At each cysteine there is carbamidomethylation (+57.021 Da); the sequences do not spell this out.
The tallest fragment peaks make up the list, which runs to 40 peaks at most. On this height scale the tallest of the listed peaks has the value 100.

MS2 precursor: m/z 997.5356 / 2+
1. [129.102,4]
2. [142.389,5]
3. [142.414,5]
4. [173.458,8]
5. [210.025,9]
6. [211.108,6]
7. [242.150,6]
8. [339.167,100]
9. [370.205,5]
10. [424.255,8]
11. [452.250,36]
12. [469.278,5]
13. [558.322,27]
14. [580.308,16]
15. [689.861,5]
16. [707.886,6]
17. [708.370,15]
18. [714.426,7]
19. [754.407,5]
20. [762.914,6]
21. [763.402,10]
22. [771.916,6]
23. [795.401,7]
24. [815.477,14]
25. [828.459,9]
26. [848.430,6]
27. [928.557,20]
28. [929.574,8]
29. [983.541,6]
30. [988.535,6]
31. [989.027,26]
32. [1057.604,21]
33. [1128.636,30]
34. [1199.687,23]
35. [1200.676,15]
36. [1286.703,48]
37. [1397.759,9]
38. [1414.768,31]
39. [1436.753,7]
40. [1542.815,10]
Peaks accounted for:
y(6): 558.322
y(7) +R: 714.426
y(12): 1199.687
y(13) +S: 1286.703
y(14) +Q: 1414.768
y(14)²⁺: 707.886
y(15) +Q: 1542.815
y(15)²⁺: 771.916
y(16)²⁺ +L: 828.459
b(2) +[-17.0265]-QV: 211.108
b(3) +Q: 339.167
b(4) +L: 452.250
b(5) +Q: 580.308
b(6) +Q: 708.370
b(7) +S: 795.401
b(13): 1436.753
y(1)-H2O: 129.102
y(15)-H2O²⁺: 762.914
y(15)-NH3²⁺: 763.402
a(4): 424.255
precursor-H2O²⁺: 988.535
precursor-NH3²⁺: 989.027
int. QL: 242.150
int. VQLQ: 469.278
Candidate peptides:
  [-17.0265]-QVQLQQSGSELVRPGASVK (0.90)
Molecular formula: C85H144N26O29 | Matched intensity: 71% | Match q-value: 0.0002

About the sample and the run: Proteolysis was carried out with trypsin. Mass spectrometer Orbitrap Fusion, fragmentation HCD.